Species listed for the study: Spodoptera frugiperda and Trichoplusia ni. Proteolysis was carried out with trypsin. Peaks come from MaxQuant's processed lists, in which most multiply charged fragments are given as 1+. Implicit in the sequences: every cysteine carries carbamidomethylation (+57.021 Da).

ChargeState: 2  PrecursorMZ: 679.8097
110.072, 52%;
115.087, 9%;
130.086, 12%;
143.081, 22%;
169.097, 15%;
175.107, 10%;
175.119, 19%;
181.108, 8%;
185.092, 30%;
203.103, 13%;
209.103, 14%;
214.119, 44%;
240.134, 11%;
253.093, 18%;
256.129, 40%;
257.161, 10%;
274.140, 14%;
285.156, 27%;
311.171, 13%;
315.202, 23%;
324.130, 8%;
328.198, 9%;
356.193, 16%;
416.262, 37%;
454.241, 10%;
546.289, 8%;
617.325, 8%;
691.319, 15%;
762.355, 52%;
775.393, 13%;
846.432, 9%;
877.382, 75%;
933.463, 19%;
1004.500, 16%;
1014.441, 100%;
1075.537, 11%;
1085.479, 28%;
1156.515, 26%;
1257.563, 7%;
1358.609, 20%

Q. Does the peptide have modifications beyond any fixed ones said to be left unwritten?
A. Modifications to report: none.

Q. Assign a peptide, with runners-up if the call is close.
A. TTAAHDACDAVAR (firm, 99%)

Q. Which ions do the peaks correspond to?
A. 1014.441: y9, 877.382: y8, 110.072: imm H, 762.355: y7, 256.129: b3-H2O, 416.262: y4, 185.092: b2-H2O, 1085.479: y10, 1156.515: y11, 143.081: internal-AA, 1358.609: p, 175.119: y1, 253.093: internal-HD, 691.319: y6, 274.140: b3, 209.103: internal-AH, 203.103: b2, 175.107: a2, 115.087: internal-AA-CO, 328.198: y3-NH3, 324.130: internal-AHD, 181.108: internal-AH-CO, 1257.563: y12

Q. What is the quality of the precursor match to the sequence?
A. The m/z should be 679.8095 in theory, so the error is +0.3 ppm.

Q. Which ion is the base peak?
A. The ion observed at m/z 1014.441 is y9. It represents the last 9 residues (HDACDAVAR), charge 1+.

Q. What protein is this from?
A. N-terminal acetyltransferase B complex subunit MDM20 homolog (LOC118274944, A0A9R0EXA3, Spodoptera frugiperda), residues 753 to 765 (shared; other genes: 1).

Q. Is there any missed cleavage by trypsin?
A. Missed cleavages: none.